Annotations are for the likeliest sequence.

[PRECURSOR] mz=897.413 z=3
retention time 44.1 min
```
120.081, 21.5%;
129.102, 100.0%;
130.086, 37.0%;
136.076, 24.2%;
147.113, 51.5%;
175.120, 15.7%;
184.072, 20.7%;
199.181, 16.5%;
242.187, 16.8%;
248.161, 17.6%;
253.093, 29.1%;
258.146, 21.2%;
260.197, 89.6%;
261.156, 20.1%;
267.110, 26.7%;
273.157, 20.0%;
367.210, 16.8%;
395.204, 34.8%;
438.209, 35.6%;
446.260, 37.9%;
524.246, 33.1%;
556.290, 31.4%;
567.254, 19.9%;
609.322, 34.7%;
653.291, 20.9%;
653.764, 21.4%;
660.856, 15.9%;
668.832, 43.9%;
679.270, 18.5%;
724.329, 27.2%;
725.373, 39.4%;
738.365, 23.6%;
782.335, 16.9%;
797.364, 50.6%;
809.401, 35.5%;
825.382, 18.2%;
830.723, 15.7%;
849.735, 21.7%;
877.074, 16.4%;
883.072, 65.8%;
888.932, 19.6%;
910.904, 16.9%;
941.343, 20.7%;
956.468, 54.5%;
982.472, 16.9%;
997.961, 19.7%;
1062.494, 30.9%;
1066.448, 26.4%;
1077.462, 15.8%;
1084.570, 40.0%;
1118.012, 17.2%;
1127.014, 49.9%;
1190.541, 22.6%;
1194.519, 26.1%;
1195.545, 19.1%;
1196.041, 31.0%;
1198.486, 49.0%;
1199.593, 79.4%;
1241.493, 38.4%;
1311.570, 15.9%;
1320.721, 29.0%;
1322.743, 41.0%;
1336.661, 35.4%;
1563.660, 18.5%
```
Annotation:
147.113  y1
260.197  y2
446.260  y4
609.322  y5
738.365  y6
809.401  y7
956.468  y8
1084.570  y9
1199.593  y10
1336.661  y11
668.832  y11 2+
725.373  y12 2+
997.961  y17 2+
1062.494  y18 2+
1127.014  y19 2+
1195.545  y20 2+
797.364  y20 3+
438.209  b4
567.254  b5
1241.493  b11
129.102  y1-H2O
130.086  y1-NH3
242.187  y2-H2O
1118.012  y19-H2O 2+
184.072  b2-H2O
273.157  a3
253.093  int HD
267.110  int HE
120.081  Imm-F
136.076  Imm-Y
1196.041  y20 2+ isotope
Interpretation: [+43.0058]-TGVHEEATEEDIHDKFAEYGEIK
Confidence in the match: 99%
PTMs: carbamylation on the N-terminus | Molecular formula: C116H172N30O44 | Monoisotopic mass: 2689.2144 Da | Share of listed intensity explained: 60% | Cleavages seen: 15 of 22 | Species: Homo sapiens | Precursor neutral mass: 2689.217 Da

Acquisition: Material from Homo sapiens was analysed. Sample details: clinical group: histologically normal; time: adult; material: natural killer cells; extract: basic reversed-phase peptide fractionation; method: basic reversed-phase fractionation, LTQ Orbitrap Elite; fraction: 17. Fragmentation: HCD.